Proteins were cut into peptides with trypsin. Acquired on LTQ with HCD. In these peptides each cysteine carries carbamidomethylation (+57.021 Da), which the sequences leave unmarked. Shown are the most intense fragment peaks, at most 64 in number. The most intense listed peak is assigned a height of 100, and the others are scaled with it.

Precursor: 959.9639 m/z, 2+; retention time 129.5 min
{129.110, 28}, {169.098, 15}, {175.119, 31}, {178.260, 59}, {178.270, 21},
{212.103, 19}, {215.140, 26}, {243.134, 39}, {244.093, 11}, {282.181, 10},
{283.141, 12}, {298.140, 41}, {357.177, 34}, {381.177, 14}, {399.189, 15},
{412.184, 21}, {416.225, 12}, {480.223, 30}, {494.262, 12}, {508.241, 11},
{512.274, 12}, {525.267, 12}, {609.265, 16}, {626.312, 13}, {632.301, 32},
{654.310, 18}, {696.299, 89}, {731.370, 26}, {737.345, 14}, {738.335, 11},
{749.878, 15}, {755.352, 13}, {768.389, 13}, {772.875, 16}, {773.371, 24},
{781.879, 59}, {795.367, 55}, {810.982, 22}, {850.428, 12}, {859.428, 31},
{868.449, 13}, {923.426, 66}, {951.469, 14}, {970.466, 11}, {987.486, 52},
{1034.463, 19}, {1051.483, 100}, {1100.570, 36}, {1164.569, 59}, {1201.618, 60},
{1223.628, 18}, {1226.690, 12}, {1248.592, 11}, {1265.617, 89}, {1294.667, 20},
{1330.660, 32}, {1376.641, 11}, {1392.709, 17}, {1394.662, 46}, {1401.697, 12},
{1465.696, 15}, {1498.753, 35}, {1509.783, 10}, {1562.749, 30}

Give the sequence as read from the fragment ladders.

The 2+ precursor at m/z 959.9639 corresponds to a neutral mass of 1917.913 Da.

For the y series, read from the C-terminus and start from water plus a proton (19.018):
y1 175.119: +156.101 = R
y ion 480.223: +305.104 = residues left unassigned
y ion 609.265: +129.042 = E
y ion 696.299: +87.034 = S
y ion 795.367: +99.068 = V
y ion 923.426: +128.059 = Q
y ion 1051.483: +128.057 = Q
y ion 1164.569: +113.086 = L/I
y ion 1265.617: +101.048 = T
y ion 1394.662: +129.045 = E
y ion 1465.696: +71.034 = A
y ion 1562.749: +97.053 = P
The whole peptide (MH+) lies 356.17 above the last y ion, matching residues left unassigned

We read the b series from the N-terminus, starting from a proton (1.007):
b2 243.134: +242.127 = perhaps E + L/I, or K + N (order unknown)
b3 357.177: +114.043 = N
b5 525.267: +168.090 = perhaps A + P (order unknown)
b6 654.310: +129.043 = E
b7 755.352: +101.042 = T
b8 868.449: +113.097 = L/I
b ion 1223.628: +355.179 = residues left unassigned

The steps fix <gap 242.127>NPAETLQQVSE<gap 305.104>R, where a mass stands for residues that they leave open. L stands for leucine or isoleucine, which have the same mass.

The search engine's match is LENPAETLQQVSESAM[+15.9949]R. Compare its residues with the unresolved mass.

LE accounts for the 242.127 gap (calc. 242.127).
SAM[+15.9949] accounts for the 305.104 gap (calc. 305.105).
Total: 1917.910 Da calculated, 1917.913 Da from the precursor.

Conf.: almost certain
Peak annotations: y1 175.119; y4 480.223; y5 609.265; y6 696.299; y7 795.367; y8 923.426; y9 1051.483; y10 1164.569; y11 1265.617; y12 1394.662; y13 1465.696; y14 1562.749; y14++ 781.879; b2 243.134; b3 357.177; b5 525.267; b6 654.310; b7 755.352; b8 868.449; b11 1223.628; y4-CH4SO 416.225; y6-CH4SO 632.301; y7-CH4SO 731.370; y8-CH4SO 859.428; y9-CH4SO 987.486; y9-NH3 1034.463; y10-CH4SO 1100.570; y11-CH4SO 1201.618; y11-NH3 1248.592; y12-CH4SO 1330.660; y12-H2O 1376.641; y13-CH4SO 1401.697; y14-CH4SO 1498.753; y14-CH4SO++ 749.878; y14-H2O++ 772.875; y14-NH3++ 773.371; b5-NH3 508.241; b7-H2O 737.345; b7-NH3 738.335; b8-H2O 850.428; a2 215.140; a6 626.312; int PA 169.098; int NP 212.103; int EN 244.093; int NPA 283.141; int PAE 298.140; int PAET 399.189; int ENPA 412.184; int PAETL 512.274